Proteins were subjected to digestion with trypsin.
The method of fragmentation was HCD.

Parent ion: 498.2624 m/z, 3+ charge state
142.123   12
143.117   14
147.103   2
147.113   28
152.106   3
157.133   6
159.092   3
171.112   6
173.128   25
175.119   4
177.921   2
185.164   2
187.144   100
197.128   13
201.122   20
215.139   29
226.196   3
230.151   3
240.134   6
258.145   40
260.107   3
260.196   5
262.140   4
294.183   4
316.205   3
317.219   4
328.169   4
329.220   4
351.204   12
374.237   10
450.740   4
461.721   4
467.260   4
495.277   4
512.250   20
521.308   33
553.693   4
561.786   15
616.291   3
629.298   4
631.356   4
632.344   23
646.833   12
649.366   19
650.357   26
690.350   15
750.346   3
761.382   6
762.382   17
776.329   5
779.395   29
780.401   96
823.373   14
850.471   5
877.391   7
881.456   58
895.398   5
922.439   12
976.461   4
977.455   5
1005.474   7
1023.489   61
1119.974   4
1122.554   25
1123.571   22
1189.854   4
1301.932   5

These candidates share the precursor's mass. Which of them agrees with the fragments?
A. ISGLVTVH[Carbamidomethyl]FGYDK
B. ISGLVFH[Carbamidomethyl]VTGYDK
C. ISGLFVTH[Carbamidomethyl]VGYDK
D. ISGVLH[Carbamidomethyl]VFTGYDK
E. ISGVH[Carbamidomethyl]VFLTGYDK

A.

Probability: 0.90
Identified fragments: y1 at 147.11; y2 at 262.14; y5 at 629.30; y6 at 823.37; y7 at 922.44; y7++ at 461.72; y8 at 1023.49; y8++ at 512.25; y9 at 1122.55; y9++ at 561.79; y11++ at 646.83; y12++ at 690.35; b2 at 201.12; b3 at 258.15; y8-H2O at 1005.47; b3-H2O at 240.13; a2 at 173.13; a3 at 230.15